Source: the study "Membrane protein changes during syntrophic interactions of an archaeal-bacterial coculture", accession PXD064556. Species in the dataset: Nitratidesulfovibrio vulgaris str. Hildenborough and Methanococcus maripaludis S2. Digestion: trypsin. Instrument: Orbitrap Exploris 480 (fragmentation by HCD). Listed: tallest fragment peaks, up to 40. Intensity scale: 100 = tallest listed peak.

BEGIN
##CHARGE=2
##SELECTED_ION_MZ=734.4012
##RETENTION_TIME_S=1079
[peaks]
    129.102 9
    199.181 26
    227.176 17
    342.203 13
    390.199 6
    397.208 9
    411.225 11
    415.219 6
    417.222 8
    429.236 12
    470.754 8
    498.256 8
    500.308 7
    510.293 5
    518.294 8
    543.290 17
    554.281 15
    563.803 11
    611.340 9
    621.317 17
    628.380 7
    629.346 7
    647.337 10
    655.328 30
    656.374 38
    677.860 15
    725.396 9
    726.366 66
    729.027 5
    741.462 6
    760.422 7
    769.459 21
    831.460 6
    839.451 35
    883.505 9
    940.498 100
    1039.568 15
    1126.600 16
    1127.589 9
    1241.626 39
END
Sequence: ILDSVTIATHNQR
Confidence: 0.99
Modifications: none | Elemental formula: C62H106N20O21 | Monoisotopic mass: 1466.7841 Da | Precursor error: +2.5 ppm | Backbone bonds with an ion: 10 of 12 | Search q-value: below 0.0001 | Protein: GTP cyclohydrolase MptA (mptA, Q6M183) | Position in protein: 189-201 | Species: Methanococcus maripaludis | Measured neutral mass: 1466.788 Da | Residues the ladder does not order: N11-R13
Fragment ions:
  199.181 a2
  227.176 b2
  342.203 b3
  411.225 b4-18
  415.219 LDSV internal
  417.222 y3
  429.236 b4
  470.754 y8(2+)
  510.293 b5-18
  554.281 y4
  563.803 y10(2+)
  611.340 b6-18
  621.317 y11(2+)
  629.346 b6
  655.328 y5
  677.860 y12(2+)
  725.396 precursor-18(2+)
  726.366 y6
  839.451 y7
  940.498 y8
  1039.568 y9
  1126.600 y10
  1241.626 y11
Further peaks fit a co-eluting peptide: TRDGIIINEDDEAIEKKNE, 3+, precursor 734.70. Ions: y3 390.199, y4 518.294, b5 543.290, y5 647.337, b6 656.374, y6 760.422, b7 769.459, y7 831.460, b8 883.505